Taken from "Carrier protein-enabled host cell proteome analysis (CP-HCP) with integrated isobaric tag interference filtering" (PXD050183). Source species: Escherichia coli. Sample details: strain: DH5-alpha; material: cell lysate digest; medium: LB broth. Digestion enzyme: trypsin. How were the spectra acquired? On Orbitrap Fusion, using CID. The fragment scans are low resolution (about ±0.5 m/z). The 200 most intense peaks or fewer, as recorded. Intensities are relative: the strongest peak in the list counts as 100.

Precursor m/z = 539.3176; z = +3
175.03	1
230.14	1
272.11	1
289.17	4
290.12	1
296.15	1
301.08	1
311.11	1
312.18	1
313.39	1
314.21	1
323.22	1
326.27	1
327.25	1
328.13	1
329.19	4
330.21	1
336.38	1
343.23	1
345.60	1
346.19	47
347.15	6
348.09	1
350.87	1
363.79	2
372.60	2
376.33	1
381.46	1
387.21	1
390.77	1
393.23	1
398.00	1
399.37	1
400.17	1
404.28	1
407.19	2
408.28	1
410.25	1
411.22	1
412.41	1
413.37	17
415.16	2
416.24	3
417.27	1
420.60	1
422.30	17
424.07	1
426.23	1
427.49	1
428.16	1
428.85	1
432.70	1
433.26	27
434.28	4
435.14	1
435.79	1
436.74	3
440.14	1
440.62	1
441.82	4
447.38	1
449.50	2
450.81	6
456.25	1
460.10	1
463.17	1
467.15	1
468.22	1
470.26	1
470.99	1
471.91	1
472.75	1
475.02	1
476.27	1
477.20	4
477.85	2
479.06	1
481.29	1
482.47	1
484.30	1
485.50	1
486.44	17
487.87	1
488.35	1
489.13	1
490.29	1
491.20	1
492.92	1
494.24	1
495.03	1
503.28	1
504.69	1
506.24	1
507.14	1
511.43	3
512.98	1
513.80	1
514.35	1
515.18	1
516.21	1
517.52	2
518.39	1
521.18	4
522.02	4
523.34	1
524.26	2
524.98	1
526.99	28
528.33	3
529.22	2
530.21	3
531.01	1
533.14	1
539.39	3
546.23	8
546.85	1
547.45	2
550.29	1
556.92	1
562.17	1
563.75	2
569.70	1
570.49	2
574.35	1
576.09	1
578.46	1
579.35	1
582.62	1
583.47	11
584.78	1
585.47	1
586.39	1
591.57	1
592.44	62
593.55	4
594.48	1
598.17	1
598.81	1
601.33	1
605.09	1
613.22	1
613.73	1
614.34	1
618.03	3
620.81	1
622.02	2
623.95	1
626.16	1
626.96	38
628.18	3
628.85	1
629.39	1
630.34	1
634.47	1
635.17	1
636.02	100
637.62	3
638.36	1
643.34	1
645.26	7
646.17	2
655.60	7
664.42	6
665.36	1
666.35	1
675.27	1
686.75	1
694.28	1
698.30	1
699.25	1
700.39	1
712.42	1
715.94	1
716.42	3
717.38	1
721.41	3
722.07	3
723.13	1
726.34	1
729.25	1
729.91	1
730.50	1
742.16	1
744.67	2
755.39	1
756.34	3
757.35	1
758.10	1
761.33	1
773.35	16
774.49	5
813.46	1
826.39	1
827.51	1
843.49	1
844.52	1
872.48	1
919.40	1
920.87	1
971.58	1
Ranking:
1) K(+229.16)GDLTVGAVLSGNR - moderate
2) (+229.16)-KGDLTVGAVLSGNR - very low
Observed mass: 1614.931 Da
Marked peaks, assuming the first: 636.02 is b11²⁺, 592.44 is b10²⁺, 346.19 is y3, 626.96 is b11-H2O²⁺, 526.99 is b9-H2O²⁺, 433.26 is y4, 422.30 is b6²⁺, 486.44 is b8²⁺, 413.37 is b6-H2O²⁺, 773.35 is y8, 583.47 is b10-H2O²⁺, 546.23 is y5, 645.26 is y6, 450.81 is b7²⁺, 664.42 is b12²⁺, 774.49 is y8 iso1, 329.19 is y3-NH3, 434.28 is y4 iso1, 289.17 is y2, 530.21 is b3, 528.33 is y5-H2O, 416.24 is y4-NH3, 716.42 is y7, 756.34 is y8-NH3, 436.74 is y9²⁺, 721.41 is b13²⁺, 646.17 is y6 iso1, 757.35 is y8-NH3 iso1, 717.38 is y7 iso1, 531.01 is b3 iso1, 417.27 is y4-NH3 iso1